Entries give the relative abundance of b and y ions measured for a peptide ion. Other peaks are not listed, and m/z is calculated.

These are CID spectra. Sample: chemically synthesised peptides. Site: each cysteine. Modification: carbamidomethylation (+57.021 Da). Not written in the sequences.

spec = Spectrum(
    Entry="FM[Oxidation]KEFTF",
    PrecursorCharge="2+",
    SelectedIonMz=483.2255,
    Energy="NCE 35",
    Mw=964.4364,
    masses=[166.09, 267.13, 295.11, 336.17, 400.69, 409.69, 414.20, 423.21, 552.25, 671.34, 699.32, 800.36, 818.38],
    heights=[50.0, 15.4, 12.8, 2.6, 43.6, 6.4, 2.6, 2.6, 5.1, 39.7, 12.8, 100.0, 9.0],
    ann=["y1", "y2", "b2", "y5++", "b6++", "y6++", "y3", "b3", "b4", "y5", "b5", "b6", "y6"]
)

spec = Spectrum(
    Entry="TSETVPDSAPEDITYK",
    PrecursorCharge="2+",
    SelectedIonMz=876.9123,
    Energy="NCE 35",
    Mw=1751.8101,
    masses=[411.22, 518.25, 618.29, 865.43, 936.47, 1023.50, 1235.58, 1334.65, 1342.60],
    heights=[1.0, 10.0, 2.0, 7.0, 3.0, 2.0, 100.0, 2.0, 1.0],
    ann=["y3", "b5", "y11++", "y7", "y8", "y9", "y11", "y12", "b13"]
)

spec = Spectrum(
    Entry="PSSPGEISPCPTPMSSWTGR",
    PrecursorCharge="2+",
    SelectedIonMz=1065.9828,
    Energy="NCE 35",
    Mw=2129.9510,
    masses=[333.19, 369.18, 426.20, 519.27, 555.24, 560.27, 606.30, 640.28, 668.33, 688.81, 693.33, 732.32, 755.36, 788.87, 824.37, 852.41, 853.39, 881.90, 921.42, 930.42, 973.94, 1012.44, 1017.46, 1022.47, 1109.49, 1119.53, 1210.54, 1279.56, 1376.61, 1438.63, 1463.64, 1525.67, 1576.72, 1612.70, 1705.77, 1762.79, 1859.84],
    heights=[3.0, 1.0, 3.0, 9.0, 7.0, 2.0, 9.0, 6.0, 10.0, 8.0, 9.0, 5.0, 13.0, 6.0, 6.0, 4.0, 7.0, 2.0, 53.0, 88.0, 25.0, 20.0, 9.0, 17.0, 3.0, 37.0, 15.0, 8.0, 100.0, 2.0, 85.0, 3.0, 16.0, 4.0, 3.0, 3.0, 4.0],
    ann=["y3", "b4", "b5", "y4", "b6", "y10++", "y5", "y11++", "b7", "y12++", "y6", "y13++", "b8", "y14++", "y7", "b9", "y15++", "y16++", "y8", "y17++", "y18++", "b10", "y19++", "y9", "b11", "y10", "b12", "y11", "y12", "b14", "y13", "b15", "y14", "b16", "y15", "y16", "y17"]
)

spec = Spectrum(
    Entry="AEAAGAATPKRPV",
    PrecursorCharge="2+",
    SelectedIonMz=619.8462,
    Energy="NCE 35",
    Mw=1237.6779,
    masses=[201.09, 215.14, 272.12, 343.16, 349.22, 371.24, 400.18, 420.26, 448.77, 471.22, 484.29, 499.34, 512.78, 519.81, 542.26, 584.33, 596.39, 643.30, 697.44, 740.36, 768.47, 839.51, 896.53, 967.57, 1024.55, 1038.61],
    heights=[8.0, 7.0, 21.0, 4.0, 2.0, 11.0, 7.0, 2.0, 31.0, 14.0, 32.0, 3.0, 16.0, 96.0, 44.0, 6.0, 100.0, 8.0, 67.0, 3.0, 62.0, 21.0, 45.0, 3.0, 14.0, 5.0],
    ann=["b2", "y2", "b3", "b4", "y6++", "y3", "b5", "y8++", "y9++", "b6", "y10++", "y4", "b11++", "y11++", "b7", "y12++", "y5", "b8", "y6", "b9", "y7", "y8", "y9", "y10", "b11", "y11"]
)

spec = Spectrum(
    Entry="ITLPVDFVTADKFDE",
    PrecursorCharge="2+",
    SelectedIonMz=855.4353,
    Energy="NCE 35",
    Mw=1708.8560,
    masses=[263.09, 410.16, 425.28, 524.34, 538.25, 593.77, 639.37, 643.30, 650.86, 653.28, 691.83, 724.31, 748.37, 781.91, 786.44, 798.89, 825.36, 885.51, 924.43, 986.56, 1057.59, 1071.50, 1172.62, 1186.53, 1285.59, 1300.71, 1382.65, 1447.78, 1495.73, 1562.81],
    heights=[3.0, 3.0, 2.0, 2.0, 8.0, 2.0, 8.0, 2.0, 2.0, 11.0, 100.0, 26.0, 90.0, 28.0, 3.0, 4.0, 46.0, 3.0, 17.0, 2.0, 4.0, 20.0, 8.0, 15.0, 7.0, 4.0, 83.0, 11.0, 7.0, 1.0],
    ann=["y2", "y3", "b4", "b5", "y4", "y10++", "b6", "y11++", "b12++", "y5", "y12++", "y6", "y13++", "b14++", "b7", "y14++", "y7", "b8", "y8", "b9", "b10", "y9", "b11", "y10", "y11", "b12", "y12", "b13", "y13", "b14"]
)

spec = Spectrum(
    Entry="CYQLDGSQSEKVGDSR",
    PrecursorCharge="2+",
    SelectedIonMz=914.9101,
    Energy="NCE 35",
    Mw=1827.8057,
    masses=[262.15, 324.10, 377.18, 434.20, 452.16, 533.27, 565.24, 575.28, 661.36, 680.27, 689.33, 726.82, 737.29, 753.36, 784.34, 790.41, 824.32, 834.89, 877.44, 952.38, 1005.50, 1039.41, 1092.53, 1149.55, 1168.46, 1264.58, 1296.55, 1377.66, 1395.62, 1452.64, 1505.72, 1567.67, 1654.70],
    heights=[21.0, 6.0, 2.0, 20.0, 26.0, 20.0, 6.0, 11.0, 27.0, 29.0, 5.0, 2.0, 3.0, 11.0, 2.0, 9.0, 4.0, 5.0, 22.0, 4.0, 9.0, 3.0, 7.0, 100.0, 5.0, 34.0, 7.0, 24.0, 19.0, 1.0, 4.0, 65.0, 1.0],
    ann=["y2", "b2", "y3", "y4", "b3", "y5", "b4", "y11++", "y6", "b5", "y13++", "b13++", "b6", "y14++", "b14++", "y7", "b7", "y15++", "y8", "b8", "y9", "b9", "y10", "y11", "b10", "y12", "b11", "y13", "b12", "b13", "y14", "b14", "b15"]
)

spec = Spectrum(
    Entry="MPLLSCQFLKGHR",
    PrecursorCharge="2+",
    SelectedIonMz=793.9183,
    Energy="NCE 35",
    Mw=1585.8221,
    masses=[312.18, 342.18, 369.20, 379.23, 455.27, 497.29, 523.27, 542.30, 566.79, 609.82, 610.38, 623.33, 679.87, 702.33, 706.86, 728.40, 757.45, 830.39, 885.51, 977.46, 1045.54, 1090.54, 1132.57, 1218.64, 1245.65, 1275.66, 1358.74, 1412.72, 1455.79],
    heights=[6.0, 28.0, 44.0, 3.0, 11.0, 32.0, 5.0, 4.0, 8.0, 2.0, 22.0, 37.0, 30.0, 4.0, 4.0, 70.0, 27.0, 6.0, 19.0, 12.0, 40.0, 19.0, 100.0, 15.0, 26.0, 7.0, 12.0, 19.0, 2.0],
    ann=["y2", "b3", "y3", "y6++", "b4", "y4", "y8++", "b5", "y9++", "b10++", "y5", "y10++", "y11++", "b6", "b12++", "y12++", "y6", "b7", "y7", "b8", "y8", "b9", "y9", "b10", "y10", "b11", "y11", "b12", "y12"]
)

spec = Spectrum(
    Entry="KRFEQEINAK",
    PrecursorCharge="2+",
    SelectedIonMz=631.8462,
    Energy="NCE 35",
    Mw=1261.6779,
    masses=[218.15, 285.20, 332.19, 345.19, 409.71, 432.27, 445.28, 466.25, 489.75, 523.27, 558.79, 561.31, 567.80, 574.32, 689.37, 702.38, 818.42, 831.42, 931.50, 978.49, 1045.54, 1116.58, 1134.59],
    heights=[27.0, 7.0, 21.0, 3.0, 2.0, 6.0, 39.0, 9.0, 4.0, 33.0, 60.0, 29.0, 100.0, 17.0, 16.0, 17.0, 58.0, 5.0, 39.0, 14.0, 25.0, 21.0, 10.0],
    ann=["y2", "b2", "y3", "b5++", "b6++", "b3", "y4", "b7++", "y8++", "b8++", "b9++", "b4", "y9++", "y5", "b5", "y6", "b6", "y7", "b7", "y8", "b8", "b9", "y9"]
)

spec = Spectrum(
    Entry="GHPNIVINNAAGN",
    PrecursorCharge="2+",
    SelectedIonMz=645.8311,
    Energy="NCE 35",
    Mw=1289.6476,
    masses=[190.08, 195.09, 261.12, 292.14, 332.16, 366.21, 406.18, 446.20, 480.26, 515.78, 519.27, 551.29, 560.24, 579.80, 617.32, 618.34, 673.33, 731.42, 772.39, 845.46, 885.48, 959.51, 1030.54, 1096.57, 1101.58, 1158.60],
    heights=[9.0, 4.0, 17.0, 1.0, 9.0, 3.0, 3.0, 15.0, 12.0, 55.0, 32.0, 48.0, 67.0, 62.0, 24.0, 91.0, 47.0, 100.0, 25.0, 30.0, 4.0, 20.0, 56.0, 7.0, 58.0, 15.0],
    ann=["y2", "b2", "y3", "b3", "y4", "b7++", "b4", "y5", "b9++", "b10++", "b5", "b11++", "y6", "b12++", "y12++", "b6", "y7", "b7", "y8", "b8", "y9", "b9", "b10", "y11", "b11", "b12"]
)

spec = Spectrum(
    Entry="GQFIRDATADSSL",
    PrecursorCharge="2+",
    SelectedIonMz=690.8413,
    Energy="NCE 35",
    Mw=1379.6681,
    masses=[219.13, 306.17, 333.16, 359.19, 421.19, 445.23, 446.24, 468.23, 480.75, 492.23, 524.77, 538.26, 581.78, 593.28, 598.30, 602.34, 625.29, 662.33, 664.31, 717.37, 779.34, 788.40, 889.45, 935.44, 960.49, 1048.53, 1075.52, 1162.55, 1195.60, 1249.58],
    heights=[9.3, 11.6, 8.1, 3.5, 23.3, 5.8, 10.5, 2.3, 8.1, 24.4, 7.0, 30.2, 51.2, 50.0, 31.4, 59.3, 53.5, 82.6, 24.4, 11.6, 8.1, 50.0, 67.4, 20.9, 100.0, 12.8, 66.3, 31.4, 14.0, 2.3],
    ann=["y2", "y3", "b3", "b6++", "y4", "b8++", "b4", "y9++", "b9++", "y5", "y10++", "b10++", "b11++", "y6", "y11++", "b5", "b12++", "y12++", "y7", "b6", "y8", "b7", "b8", "y9", "b9", "y10", "b10", "b11", "y11", "b12"]
)